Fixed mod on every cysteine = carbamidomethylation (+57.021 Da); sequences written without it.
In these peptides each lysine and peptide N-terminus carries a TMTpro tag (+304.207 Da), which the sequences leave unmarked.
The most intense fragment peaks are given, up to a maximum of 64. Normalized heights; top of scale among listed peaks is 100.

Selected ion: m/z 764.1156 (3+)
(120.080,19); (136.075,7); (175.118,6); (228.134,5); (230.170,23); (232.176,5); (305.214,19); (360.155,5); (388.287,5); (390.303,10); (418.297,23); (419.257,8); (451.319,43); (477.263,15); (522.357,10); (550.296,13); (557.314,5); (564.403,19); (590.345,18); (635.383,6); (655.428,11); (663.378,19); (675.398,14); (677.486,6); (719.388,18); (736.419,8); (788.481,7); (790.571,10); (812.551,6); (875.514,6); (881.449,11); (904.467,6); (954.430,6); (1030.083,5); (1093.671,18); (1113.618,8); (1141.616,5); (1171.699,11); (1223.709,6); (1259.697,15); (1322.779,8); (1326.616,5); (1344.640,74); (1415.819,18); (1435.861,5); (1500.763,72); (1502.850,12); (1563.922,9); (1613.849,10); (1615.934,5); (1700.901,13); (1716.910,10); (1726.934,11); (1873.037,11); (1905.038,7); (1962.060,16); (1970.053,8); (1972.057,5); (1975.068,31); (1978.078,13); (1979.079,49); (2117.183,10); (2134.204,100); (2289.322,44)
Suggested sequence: IEQLSPFPFDLLLK with a sodium ion in place of a proton (+21.982 Da) (unlocalised)
Confidence: 90%
Species: Mus musculus; Observed mass: 2289.325 Da
Explained peaks: immonium F = 120.080, whole tag = 305.214, a1 = 390.303, b1 = 418.297, y1 = 451.319, y2 = 564.403, b3 = 675.398, y3 = 677.486, b4 = 788.481, y4 = 790.571, b5 = 875.514, y7 = 1171.699, y9 = 1415.819, b10 = 1500.763, y10 = 1502.850, b11 = 1613.849, y11 = 1615.934, b12 = 1726.934, y13 = 1873.037

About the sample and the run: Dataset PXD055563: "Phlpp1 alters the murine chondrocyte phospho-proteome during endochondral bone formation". The sample derives from Mus musculus. Sample details: material: chondrocytes; extract: total protein (unenriched); fraction: 09. The enzyme used for digestion was trypsin. Data were collected on Orbitrap Fusion Lumos.